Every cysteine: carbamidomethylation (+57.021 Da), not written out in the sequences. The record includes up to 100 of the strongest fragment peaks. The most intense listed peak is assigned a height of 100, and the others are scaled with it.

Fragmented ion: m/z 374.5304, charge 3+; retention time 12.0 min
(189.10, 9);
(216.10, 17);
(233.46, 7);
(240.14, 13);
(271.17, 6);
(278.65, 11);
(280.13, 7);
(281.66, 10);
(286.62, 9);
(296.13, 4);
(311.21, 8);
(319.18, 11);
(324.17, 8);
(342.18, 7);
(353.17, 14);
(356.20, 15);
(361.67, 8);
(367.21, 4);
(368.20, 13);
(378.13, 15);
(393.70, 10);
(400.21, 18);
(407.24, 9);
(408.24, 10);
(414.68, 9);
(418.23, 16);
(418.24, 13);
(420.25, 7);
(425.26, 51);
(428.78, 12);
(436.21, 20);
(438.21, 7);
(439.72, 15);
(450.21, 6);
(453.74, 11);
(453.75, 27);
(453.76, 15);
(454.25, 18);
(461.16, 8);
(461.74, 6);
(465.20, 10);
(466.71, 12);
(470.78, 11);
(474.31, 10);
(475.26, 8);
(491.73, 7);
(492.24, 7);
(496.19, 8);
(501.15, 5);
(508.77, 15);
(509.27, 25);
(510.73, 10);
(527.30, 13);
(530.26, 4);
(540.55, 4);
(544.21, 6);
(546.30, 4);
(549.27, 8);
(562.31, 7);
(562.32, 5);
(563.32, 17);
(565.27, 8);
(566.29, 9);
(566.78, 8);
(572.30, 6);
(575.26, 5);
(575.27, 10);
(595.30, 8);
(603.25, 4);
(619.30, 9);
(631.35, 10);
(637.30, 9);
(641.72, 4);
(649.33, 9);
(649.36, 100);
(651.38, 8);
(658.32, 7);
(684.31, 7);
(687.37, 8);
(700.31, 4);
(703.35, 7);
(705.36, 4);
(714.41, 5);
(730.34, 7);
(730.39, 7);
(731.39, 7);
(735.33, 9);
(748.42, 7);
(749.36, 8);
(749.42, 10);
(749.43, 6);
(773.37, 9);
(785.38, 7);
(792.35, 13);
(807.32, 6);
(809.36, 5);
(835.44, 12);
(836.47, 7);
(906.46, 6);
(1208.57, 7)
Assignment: SQASVSHHLR (confidence 99%)
Mods: none; Formula: C46H76N18O15; Monoisotopic mass: 1120.5738 Da; Error: -3.9 ppm; Taxon: Candidatus Lokiarchaeum; Observed mass: 1120.569 Da; Order not shown by the fragments: S1-Q2, H8-R10
Fragment assignments:
ion	m/z
b2	216.10
y2-NH3	271.17
y4²⁺	281.66
internal VSH	324.17
y3-NH3	408.24
y7²⁺	418.23
y3	425.26
y8²⁺	453.75
y9-H2O²⁺	508.77
y9-NH3²⁺	509.27
y4	562.32
y5-H2O	631.35
y5	649.36
y6-NH3	731.39
y6	748.42
y7	835.44

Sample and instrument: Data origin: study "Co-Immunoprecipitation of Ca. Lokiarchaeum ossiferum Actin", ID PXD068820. The specimen is from Candidatus Lokiarchaeum ossiferum. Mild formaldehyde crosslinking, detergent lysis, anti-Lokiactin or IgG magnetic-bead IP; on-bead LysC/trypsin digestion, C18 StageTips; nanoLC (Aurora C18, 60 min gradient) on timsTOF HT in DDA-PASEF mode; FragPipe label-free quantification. Protein digestion was performed with trypsin. Recorded on timsTOF HT.